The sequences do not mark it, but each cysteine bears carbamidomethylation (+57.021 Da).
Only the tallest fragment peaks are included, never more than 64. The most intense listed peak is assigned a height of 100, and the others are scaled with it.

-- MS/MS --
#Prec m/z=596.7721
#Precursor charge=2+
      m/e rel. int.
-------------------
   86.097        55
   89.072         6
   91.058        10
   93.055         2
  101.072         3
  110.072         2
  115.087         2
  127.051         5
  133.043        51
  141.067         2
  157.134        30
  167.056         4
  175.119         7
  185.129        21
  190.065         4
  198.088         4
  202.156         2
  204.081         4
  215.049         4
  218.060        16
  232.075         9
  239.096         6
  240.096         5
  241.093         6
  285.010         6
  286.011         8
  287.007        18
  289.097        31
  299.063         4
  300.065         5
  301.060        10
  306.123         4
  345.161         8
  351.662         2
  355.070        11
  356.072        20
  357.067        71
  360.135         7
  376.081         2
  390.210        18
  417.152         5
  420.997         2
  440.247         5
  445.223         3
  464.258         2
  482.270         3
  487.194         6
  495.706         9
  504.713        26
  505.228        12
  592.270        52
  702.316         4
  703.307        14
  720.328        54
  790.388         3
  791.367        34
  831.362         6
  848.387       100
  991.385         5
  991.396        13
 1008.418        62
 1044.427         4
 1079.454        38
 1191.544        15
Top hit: IACGAQSDNTR
Reliability: 0.99
Chemical formula: C45H77N17O19S | Theoretical neutral mass: 1191.5302 Da | Bond coverage: 8 of 10 | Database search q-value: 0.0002 | Source protein: TIGR01777 family protein (HWQ14_11985, A0A7H8UEL8) | Measured neutral mass: 1191.530 Da | Order not shown by the fragments: S7-D8, N9-T10
Peak assignments: 848.387 (y8) | 1008.418 (y9) | 86.097 (imm(L/I)) | 720.328 (y6) | 592.270 (y5) | 133.043 (imm(C(cam))) | 1079.454 (y10) | 791.367 (y7) | 289.097 (internal ACG) | 157.134 (a2) | 504.713 (y9++) | 185.129 (b2) | 390.210 (y3) | 218.060 (internal CG) | 703.307 (y6-NH3) | 232.075 (internal AC) | 495.706 (y9-H2O++) | 345.161 (b3) | 175.119 (y1) | 360.135 (internal ACGA) | 831.362 (y8-NH3) | 991.385 (y9-NH3) | 702.316 (y6-H2O) | 204.081 (internal AC-CO) | 190.065 (internal CG-CO) | 101.072 (imm(Q)) | 351.662 (y6-H2O++)

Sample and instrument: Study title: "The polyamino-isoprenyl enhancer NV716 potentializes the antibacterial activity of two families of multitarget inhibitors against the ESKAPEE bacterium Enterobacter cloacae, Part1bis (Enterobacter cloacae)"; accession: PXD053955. Sample species: Enterobacter cloacae. Protein cleavage by trypsin. Run on Q Exactive Plus. Charge deconvolution was applied to those fragments whose charge was readable.